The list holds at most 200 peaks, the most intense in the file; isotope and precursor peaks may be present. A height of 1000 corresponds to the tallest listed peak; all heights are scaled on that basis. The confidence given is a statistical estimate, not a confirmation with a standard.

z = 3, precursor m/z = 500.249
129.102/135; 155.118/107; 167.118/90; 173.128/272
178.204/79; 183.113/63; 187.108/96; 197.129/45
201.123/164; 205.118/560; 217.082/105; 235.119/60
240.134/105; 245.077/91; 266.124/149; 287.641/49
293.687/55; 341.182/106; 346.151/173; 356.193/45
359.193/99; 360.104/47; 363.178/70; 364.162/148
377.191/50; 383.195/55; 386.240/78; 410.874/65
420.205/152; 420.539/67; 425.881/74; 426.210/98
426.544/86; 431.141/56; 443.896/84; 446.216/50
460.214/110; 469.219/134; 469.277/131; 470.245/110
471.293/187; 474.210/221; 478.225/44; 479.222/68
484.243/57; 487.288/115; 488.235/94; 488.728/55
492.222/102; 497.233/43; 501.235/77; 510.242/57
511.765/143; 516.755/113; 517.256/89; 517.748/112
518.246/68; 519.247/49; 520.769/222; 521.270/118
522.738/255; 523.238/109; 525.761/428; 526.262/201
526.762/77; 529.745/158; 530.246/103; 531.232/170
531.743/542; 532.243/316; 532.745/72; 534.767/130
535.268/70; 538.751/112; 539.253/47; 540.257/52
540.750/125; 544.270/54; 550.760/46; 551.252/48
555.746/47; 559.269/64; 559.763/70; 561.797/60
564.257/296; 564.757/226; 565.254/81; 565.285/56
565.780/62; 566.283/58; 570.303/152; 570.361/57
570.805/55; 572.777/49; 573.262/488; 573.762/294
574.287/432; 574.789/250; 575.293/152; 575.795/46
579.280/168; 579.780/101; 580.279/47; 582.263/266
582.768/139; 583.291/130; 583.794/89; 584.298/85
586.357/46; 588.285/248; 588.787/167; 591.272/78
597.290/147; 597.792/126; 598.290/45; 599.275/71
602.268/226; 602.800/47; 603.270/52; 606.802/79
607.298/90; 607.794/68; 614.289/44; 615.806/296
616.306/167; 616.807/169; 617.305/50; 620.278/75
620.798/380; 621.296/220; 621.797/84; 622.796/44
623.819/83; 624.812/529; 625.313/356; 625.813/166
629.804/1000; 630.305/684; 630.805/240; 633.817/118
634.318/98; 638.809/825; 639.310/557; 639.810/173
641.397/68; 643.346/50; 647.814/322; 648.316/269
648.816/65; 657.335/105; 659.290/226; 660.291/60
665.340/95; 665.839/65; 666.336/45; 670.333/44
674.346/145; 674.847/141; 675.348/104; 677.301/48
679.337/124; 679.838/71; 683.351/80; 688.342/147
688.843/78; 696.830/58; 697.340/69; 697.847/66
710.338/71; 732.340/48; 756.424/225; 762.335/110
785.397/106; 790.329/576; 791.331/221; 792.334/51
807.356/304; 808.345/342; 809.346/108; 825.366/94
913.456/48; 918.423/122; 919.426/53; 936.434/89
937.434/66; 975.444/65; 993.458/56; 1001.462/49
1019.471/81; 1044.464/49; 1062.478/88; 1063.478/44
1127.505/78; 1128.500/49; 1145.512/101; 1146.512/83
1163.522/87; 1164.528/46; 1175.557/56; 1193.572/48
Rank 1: EPHQGAGMKGSITVS
P(correct): 99%
Competing matches: none close
Chemical formula: C62H103N19O22S | Theoretical neutral mass: 1497.7246 Da | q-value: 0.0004 | From protein: Plastocyanin (LOC112295042, A9RDX6) | Species: Physcomitrium patens | Precursor neutral mass: 1497.725 Da
Peaks accounted for:
187.108 y2-H2O
205.118 y2
346.151 b3-H2O
359.193 int GSIT
363.178 int PHQ
364.162 b3
386.240 int KGSI
460.214 b9-NH3^2+
474.210 b4-H2O
492.222 b4
497.233 b10^2+
531.232 b5-H2O
531.743 b11-H2O^2+
532.243 b11-H2O^2+ iso1
532.745 b11-H2O^2+ iso2
540.750 b11^2+
588.285 b12-H2O^2+
588.787 b12-H2O^2+ iso1
597.290 b12^2+
597.792 b12^2+ iso1
598.290 b12^2+ iso2
602.268 b6-H2O
603.270 b6-H2O iso1
620.278 b6
638.809 b13-H2O^2+
639.310 b13-H2O^2+ iso1
639.810 b13-H2O^2+ iso2
647.814 b13^2+
648.316 b13^2+ iso1
648.816 b13^2+ iso2
659.290 b7-H2O
660.291 b7-H2O iso1
677.301 b7
688.342 b14-H2O^2+
688.843 b14-H2O^2+ iso1
697.340 b14^2+
697.847 b14^2+ iso1
790.329 b8-H2O
791.331 b8-H2O iso1
792.334 b8-H2O iso2
808.345 b8
809.346 b8 iso1
918.423 b9-H2O
919.426 b9-H2O iso1
936.434 b9
937.434 b9 iso1
975.444 b10-H2O
993.458 b10
1062.478 b11-H2O
1063.478 b11-H2O iso1
1175.557 b12-H2O
1193.572 b12

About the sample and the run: Species sampled: Physcomitrium patens. Experimental condition: material: gametophore; extract: endogenous peptides. These peptides were analyzed without prior protease digestion. Instrument and fragmentation method: Q Exactive HF, HCD.